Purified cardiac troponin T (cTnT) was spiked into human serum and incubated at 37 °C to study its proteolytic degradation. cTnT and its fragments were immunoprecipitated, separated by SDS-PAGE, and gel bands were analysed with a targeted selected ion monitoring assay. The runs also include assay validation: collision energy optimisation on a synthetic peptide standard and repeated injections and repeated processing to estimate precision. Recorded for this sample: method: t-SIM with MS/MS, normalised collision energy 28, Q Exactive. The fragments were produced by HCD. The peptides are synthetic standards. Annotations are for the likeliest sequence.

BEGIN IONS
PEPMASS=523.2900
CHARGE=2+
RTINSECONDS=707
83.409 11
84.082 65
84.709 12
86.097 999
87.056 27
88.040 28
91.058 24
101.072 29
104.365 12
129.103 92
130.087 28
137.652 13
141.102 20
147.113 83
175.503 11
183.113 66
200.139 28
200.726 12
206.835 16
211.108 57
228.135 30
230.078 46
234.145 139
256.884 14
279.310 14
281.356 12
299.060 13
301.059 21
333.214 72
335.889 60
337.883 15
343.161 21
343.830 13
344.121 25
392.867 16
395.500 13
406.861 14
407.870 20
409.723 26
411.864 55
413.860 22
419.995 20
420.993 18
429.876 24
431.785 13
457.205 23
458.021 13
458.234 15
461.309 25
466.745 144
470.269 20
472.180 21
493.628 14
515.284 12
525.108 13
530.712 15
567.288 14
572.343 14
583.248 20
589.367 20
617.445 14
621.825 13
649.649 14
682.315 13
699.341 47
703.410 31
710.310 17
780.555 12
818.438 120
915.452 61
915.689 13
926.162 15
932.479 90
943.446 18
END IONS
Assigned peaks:
147.113 y1
234.145 y2
333.214 y3
461.309 y4
589.367 y5
703.410 y6
818.438 y7
409.723 y7++
932.479 y8
466.745 y8++
228.135 b2
343.161 b3
457.205 b4
129.103 y1-H2O
130.087 y1-NH3
572.343 y5-NH3
915.452 y8-NH3
458.234 y8-NH3++
211.108 b2-NH3
200.139 a2
230.078 internal ND
344.121 internal NDN
470.269 internal NQKV
472.180 internal NDNQ
84.082 imm. K-NH3
86.097 imm. L/I
87.056 imm. N
88.040 imm. D
101.072 imm. Q
Best match: INDNQKVSK (confidence 0.99)
Modifications: none; Chemical formula: C43H76N14O16; Monoisotopic mass: 1044.5564 Da; Bond coverage: 8 of 8; Neutral mass: 1044.565 Da; Residues whose order the peaks leave open: none